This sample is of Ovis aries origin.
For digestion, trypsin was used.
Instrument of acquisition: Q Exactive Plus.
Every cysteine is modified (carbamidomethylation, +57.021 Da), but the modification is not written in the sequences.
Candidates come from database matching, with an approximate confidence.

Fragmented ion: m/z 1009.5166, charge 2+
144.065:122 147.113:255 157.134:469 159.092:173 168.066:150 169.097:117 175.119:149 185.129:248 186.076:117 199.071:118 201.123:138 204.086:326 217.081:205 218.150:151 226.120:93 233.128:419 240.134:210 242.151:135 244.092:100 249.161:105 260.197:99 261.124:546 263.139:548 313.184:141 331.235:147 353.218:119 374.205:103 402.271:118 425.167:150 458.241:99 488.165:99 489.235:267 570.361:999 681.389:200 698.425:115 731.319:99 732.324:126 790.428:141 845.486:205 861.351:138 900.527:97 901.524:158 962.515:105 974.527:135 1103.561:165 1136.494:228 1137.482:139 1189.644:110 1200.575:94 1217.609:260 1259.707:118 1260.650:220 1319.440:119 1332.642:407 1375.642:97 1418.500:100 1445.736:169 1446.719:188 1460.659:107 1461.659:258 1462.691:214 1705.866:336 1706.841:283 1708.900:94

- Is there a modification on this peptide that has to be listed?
  Nope.

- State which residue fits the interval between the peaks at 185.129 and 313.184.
  It works out to 128.055, which fits glutamine (Q) (residue mass 128.059).

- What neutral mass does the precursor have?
  Neutral mass = 2 × (m/z − 1.00728) = 2017.019 Da.

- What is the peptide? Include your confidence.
  AIQPYIDNEEFQPAAIAK (confidence 0.99)

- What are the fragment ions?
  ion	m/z
y1	147.113
y2	218.150
y3	331.235
y4	402.271
y6	570.361
y7	698.425
y8	845.486
y9	974.527
y10	1103.561
y11	1217.609
y12	1332.642
y13	1445.736
y15	1705.866
b2	185.129
b3	313.184
y2-NH3	201.123
y7-NH3	681.389
y11-NH3	1200.575
a2	157.134
internal PAA	240.134
internal PAAI	353.218
internal PYI	374.205
internal DNEE	488.165
internal PYID	489.235
internal PYIDNE	732.324